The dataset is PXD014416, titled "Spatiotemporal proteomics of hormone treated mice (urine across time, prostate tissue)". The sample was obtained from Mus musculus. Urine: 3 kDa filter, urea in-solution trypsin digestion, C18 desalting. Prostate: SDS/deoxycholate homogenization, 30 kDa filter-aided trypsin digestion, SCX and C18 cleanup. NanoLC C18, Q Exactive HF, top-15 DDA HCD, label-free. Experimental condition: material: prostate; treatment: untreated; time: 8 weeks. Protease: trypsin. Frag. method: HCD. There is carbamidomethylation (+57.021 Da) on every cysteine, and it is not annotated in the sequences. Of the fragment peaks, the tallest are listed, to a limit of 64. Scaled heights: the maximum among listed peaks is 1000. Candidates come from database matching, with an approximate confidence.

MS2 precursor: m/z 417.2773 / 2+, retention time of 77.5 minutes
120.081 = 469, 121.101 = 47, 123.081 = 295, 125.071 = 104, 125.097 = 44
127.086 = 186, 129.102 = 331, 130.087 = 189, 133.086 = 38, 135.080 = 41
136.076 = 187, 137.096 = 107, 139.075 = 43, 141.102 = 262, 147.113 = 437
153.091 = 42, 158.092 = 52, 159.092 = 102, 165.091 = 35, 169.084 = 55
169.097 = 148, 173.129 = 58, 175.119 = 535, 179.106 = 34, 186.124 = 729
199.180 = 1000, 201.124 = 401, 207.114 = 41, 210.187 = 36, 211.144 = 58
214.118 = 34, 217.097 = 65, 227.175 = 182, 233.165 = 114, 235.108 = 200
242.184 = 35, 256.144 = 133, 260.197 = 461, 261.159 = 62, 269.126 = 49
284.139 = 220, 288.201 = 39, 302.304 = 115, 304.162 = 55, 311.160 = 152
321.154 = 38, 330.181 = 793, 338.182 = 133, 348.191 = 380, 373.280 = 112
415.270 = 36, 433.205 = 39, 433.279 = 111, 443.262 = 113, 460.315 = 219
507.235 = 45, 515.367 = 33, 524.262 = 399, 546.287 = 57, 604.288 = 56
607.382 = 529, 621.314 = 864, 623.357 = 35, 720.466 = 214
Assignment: LLFSIIK
Confidence: good, 95%
Other possibilities: none
Modifications: none
Elemental formula: C42H72N8O9
Calculated monoisotopic mass: 832.5422 Da
Precursor error: -2.6 ppm
Matched intensity: 45%
Bonds covered: 6 of 6
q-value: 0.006
Measured neutral mass: 832.540 Da
Stretches of unproven order: none
Explained peaks: 199.180 a2, 330.181 internal LFS-H2O, 607.382 y5, 120.081 imm. F, 260.197 y2, 147.113 y1, 348.191 internal LFS, 129.102 y1-H2O, 460.315 y4, 720.466 y6, 130.087 y1-NH3, 227.175 b2, 443.262 b4-H2O, 373.280 y3, 242.184 y2-H2O